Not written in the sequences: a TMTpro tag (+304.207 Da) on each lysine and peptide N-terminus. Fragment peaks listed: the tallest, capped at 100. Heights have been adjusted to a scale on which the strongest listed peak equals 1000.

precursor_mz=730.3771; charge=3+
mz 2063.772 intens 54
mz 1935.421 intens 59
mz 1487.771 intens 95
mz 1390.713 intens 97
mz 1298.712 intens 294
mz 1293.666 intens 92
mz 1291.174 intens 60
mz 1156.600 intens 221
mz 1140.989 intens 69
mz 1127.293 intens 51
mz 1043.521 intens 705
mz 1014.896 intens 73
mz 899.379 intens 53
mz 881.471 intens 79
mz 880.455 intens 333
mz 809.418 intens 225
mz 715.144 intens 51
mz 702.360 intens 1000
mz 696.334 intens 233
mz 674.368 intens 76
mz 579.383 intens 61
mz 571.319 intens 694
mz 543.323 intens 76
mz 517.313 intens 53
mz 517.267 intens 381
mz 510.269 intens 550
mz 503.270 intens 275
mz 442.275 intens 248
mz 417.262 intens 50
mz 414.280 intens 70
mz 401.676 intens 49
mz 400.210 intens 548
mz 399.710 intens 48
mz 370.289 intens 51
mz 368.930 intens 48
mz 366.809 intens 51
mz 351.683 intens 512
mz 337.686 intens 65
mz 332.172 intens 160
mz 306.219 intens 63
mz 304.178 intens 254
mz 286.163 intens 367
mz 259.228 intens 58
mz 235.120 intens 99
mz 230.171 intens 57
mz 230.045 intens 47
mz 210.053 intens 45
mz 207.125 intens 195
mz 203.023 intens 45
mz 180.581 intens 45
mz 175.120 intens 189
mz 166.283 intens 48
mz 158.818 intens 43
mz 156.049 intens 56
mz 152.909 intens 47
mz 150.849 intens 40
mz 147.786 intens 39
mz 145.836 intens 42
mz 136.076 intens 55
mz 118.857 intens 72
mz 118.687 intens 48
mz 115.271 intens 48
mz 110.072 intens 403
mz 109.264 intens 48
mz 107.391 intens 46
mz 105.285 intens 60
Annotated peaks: y1 +R at 175.120; y4 +TAY at 510.269; y6 +AD at 696.334; y7 +I at 809.418; y8 +A at 880.455; y9 +Y at 1043.521; y10 +I at 1156.600; y11 +H at 1293.666; y12 +P at 1390.713; y13 +P at 1487.771; b1 +H at 442.275; b2 +E at 571.319; b2^2 at 286.163; b3 +M at 702.360; b3^2 at 351.683; b4^2 +P at 400.210; b6^2 +PH at 517.267; a1 at 414.280; a2 at 543.323; a3 at 674.368; internal PH-28 at 207.125; internal PH at 235.120; internal PPH at 332.172; imm H at 110.072; imm Y at 136.076
ID: HEMPPHIYAIADTAYR (0.99)
Modified residues: only the fixed ones | Molecular formula: C93[13C]7H150N24[15N]2O27S | Calculated monoisotopic mass: 2188.1060 Da | Protein: Myosin-11 (Myh11, O08638) | Protein positions: 148-163 | Taxon: Mus musculus | Neutral mass: 2188.109 Da | Order not fixed by the main ion series: A11-D12, T13-Y15

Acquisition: The analysed material came from Mus musculus. Recorded for this sample: run type: fraction series; material: white adipose tissue; fraction: basic pH reverse phase fraction 34. The proteins underwent trypsin digestion. Measured on Q Exactive HF (HCD).